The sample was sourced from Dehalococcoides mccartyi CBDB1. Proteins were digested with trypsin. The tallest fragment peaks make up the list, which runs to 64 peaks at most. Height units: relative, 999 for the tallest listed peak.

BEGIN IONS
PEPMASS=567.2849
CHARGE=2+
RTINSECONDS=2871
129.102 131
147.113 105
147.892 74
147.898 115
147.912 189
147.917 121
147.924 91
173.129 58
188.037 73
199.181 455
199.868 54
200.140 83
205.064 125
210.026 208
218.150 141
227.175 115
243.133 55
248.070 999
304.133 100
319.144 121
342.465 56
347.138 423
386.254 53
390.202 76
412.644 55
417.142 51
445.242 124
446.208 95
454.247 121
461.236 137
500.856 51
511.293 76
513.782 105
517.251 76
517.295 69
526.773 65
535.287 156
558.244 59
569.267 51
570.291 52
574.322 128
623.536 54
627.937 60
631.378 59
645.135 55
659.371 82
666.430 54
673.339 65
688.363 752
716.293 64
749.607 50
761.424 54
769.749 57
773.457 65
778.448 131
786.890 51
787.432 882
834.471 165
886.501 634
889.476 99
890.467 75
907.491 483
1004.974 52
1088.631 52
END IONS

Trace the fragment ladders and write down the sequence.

Taking the precursor at m/z 567.2849 with its charge of 2+, we get a neutral mass of 1132.555 Da.

Starting from water plus a proton (19.018), the y series reads from the C-terminus:
y1 147.113: +128.095 = K
y2 218.150: +71.037 = A
y4 461.236: +243.086 = maybe D + Q, or E + N, or G + W; order not shown
y5 574.322: +113.086 = L/I
y6 688.363: +114.041 = N
y7 787.432: +99.069 = V
y8 886.501: +99.069 = V
Remainder from the last y ion to MH+: 247.06 = maybe C(+57.02) + S; order not shown

The b ladder begins at 1.007 (a proton) and is read from the N-terminus:
b2 248.070: +247.063 = maybe C(+57.02) + S; order not shown
b3 347.138: +99.068 = V
b4 446.208: +99.070 = V
b6 673.339: +227.131 = maybe A + R, or L/I + N, or Q + V; order not shown

Sequence with mass gaps: <247.063>VVNL<243.086>AK. Any L could be I.

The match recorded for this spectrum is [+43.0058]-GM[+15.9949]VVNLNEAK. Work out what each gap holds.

The gap of 247.063 is [+43.0058]-GM[+15.9949], calculated 247.063.
The gap of 243.086 is NE, calculated 243.086.
Calculated mass 1132.555 Da; observed 1132.555 Da.

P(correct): 90%
Peak annotations: y1-H2O 129.102, y1 147.113, y2-H2O 200.140, y2 218.150, b2 248.070, a3 319.144, b3 347.138, b4 446.208, y4 461.236, p-CH4SO++ 535.287, y5 574.322, b6 673.339, y6 688.363, y7 787.432, y8 886.501